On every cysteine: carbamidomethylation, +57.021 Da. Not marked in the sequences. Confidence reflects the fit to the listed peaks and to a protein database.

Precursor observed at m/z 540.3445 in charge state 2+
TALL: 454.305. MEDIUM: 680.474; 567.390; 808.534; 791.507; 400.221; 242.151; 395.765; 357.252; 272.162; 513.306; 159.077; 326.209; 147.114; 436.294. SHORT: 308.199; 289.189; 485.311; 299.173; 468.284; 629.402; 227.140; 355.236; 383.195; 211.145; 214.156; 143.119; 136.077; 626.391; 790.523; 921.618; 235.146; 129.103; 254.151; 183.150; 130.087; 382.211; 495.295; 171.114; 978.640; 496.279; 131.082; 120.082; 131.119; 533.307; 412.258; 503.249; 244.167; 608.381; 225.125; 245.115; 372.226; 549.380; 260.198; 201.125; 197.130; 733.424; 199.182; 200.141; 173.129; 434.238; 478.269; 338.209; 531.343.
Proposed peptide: TGLQIIPPIK [99%]
Modifications: none | Calculated monoisotopic mass: 1078.6750 Da | Matched intensity: 83% | Cleavages seen: 9 of 9 | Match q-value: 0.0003 | Protein: Uncharacterized protein (KsCSTR_19140, Q1Q2F1) | Species: Kuenenia stuttgartiensis
What each peak is:
y1-18 129.103
y1-17 130.087
a2 131.082
int GL-28 143.119
y1 147.114
b2 159.077
int GL 171.114
int IP-28 183.150
int IP 211.145
int LQ-28 214.156
int LQ 242.151
a3 244.167
b3-18 254.151
y2 260.198
b3 272.162
int GLQ 299.173
int IPP 308.199
int LQI 355.236
y3 357.252
a4 372.226
b4-18 382.211
b4-17 383.195
b4 400.221
int GLQI 412.258
y4-18 436.294
y4 454.305
a5 485.311
b5-18 495.295
b5-17 496.279
b5 513.306
precursor-18^2+ 531.343
y5 567.390
b6-18 608.381
b6 626.391
y6 680.474
y7-17 791.507
y7 808.534
y8 921.618
y9 978.640

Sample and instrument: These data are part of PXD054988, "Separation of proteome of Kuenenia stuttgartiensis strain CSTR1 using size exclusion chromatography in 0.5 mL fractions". Derived from Candidatus Kuenenia stuttgartensis. Experimental condition: run type: fraction series; strain: CSTR1; material: cell extract; extract: size exclusion fraction F3 (0.5 mL); fraction: F3. Proteins were proteolysed with trypsin. Acquisition details: instrument Orbitrap Fusion, fragmentation HCD.